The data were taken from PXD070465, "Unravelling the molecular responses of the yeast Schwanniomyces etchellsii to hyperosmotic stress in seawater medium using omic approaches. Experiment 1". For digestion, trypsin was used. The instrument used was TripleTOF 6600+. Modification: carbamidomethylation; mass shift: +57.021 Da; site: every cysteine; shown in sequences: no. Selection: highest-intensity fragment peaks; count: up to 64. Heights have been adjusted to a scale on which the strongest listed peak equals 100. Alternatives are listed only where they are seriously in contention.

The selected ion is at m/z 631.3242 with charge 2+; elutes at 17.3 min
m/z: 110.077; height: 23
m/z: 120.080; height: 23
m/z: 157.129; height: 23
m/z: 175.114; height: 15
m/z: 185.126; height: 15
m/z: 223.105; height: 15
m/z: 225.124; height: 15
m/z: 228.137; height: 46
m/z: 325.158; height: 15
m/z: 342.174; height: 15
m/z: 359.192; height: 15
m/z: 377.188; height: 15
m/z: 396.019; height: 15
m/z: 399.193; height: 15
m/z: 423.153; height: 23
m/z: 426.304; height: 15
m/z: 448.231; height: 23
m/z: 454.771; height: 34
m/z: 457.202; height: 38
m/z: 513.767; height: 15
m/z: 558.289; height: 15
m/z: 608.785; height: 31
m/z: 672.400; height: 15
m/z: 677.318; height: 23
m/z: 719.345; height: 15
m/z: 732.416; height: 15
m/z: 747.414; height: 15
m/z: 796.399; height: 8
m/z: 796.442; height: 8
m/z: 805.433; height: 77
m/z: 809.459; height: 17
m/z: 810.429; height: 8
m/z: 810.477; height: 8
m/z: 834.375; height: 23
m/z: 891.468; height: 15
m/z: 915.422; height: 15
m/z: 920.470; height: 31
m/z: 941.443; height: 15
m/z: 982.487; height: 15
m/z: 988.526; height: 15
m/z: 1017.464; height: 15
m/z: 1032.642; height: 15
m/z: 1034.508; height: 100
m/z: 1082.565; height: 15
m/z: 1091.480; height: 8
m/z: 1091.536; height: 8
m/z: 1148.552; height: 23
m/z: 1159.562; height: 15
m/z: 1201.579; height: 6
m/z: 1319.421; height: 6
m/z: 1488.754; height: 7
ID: LNNDPIFAETK
P(correct): 90%
Modifications: none | Monoisotopic mass: 1260.6350 Da | Mass error: -0.9 ppm | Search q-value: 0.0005 | Neutral mass: 1260.634 Da
Annotation: y4 = 448.231 | y7 = 805.433 | y8 = 920.470 | y9 = 1034.508 | y10 = 1148.552 | b2 = 228.137 | b3 = 342.174 | b4 = 457.202 | y3-H2O = 359.192 | b7-H2O = 796.399 | int. PIFAE = 558.289 | immonium F = 120.080